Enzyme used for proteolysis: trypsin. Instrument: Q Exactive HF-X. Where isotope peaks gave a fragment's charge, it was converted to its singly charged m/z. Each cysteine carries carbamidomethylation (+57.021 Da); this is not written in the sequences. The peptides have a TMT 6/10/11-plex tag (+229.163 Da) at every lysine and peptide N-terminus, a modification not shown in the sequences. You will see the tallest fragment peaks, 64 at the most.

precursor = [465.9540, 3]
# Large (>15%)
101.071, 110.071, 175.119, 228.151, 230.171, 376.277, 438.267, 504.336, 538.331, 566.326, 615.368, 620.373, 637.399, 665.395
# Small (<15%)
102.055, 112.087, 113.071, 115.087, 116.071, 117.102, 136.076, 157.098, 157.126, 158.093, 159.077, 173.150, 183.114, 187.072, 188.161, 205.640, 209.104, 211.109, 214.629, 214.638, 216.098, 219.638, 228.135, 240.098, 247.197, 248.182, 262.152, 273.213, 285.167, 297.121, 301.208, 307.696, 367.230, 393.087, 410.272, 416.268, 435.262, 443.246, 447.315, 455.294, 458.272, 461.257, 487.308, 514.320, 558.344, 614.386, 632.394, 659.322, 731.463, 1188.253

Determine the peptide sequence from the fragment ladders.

Precursor: m/z 465.9540; charge: 3+; neutral mass: 1394.840 Da.

y ions, from the C-terminus, starting at water plus a proton (19.018):
y1 376.277: +357.259 = K(+229.16)
y2 504.336: +128.059 = Q
y3 632.394: +128.058 = Q
y4 731.463: +99.069 = V
Delta mass, final y ion to intact peptide (MH+): 664.38 = a stretch that the mass alone does not identify

From a start of one proton (1.007), the b ions read from the N-terminal end:
b1 301.208: +300.201 = A with the terminal +229.16
b2 438.267: +137.059 = H
b3 566.326: +128.059 = Q
b4 665.395: +99.069 = V

AHQVVQQK, calculated mass 1394.840 Da, is the peptide that was matched.

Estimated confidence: 99%
Fragment matches: 566.326 (b3) | 438.267 (b2) | 230.171 (cleaved tag) | 376.277 (y1) | 110.071 (immonium H) | 101.071 (immonium Q) | 538.331 (a3) | 504.336 (y2) | 637.399 (a4) | 665.395 (b4) | 615.368 (y3-NH3) | 632.394 (y3) | 301.208 (b1) | 731.463 (y4) | 487.308 (y2-NH3) | 219.638 (b2++) | 273.213 (a1) | 410.272 (a2) | 614.386 (y3-H2O) | 228.135 (int. QV)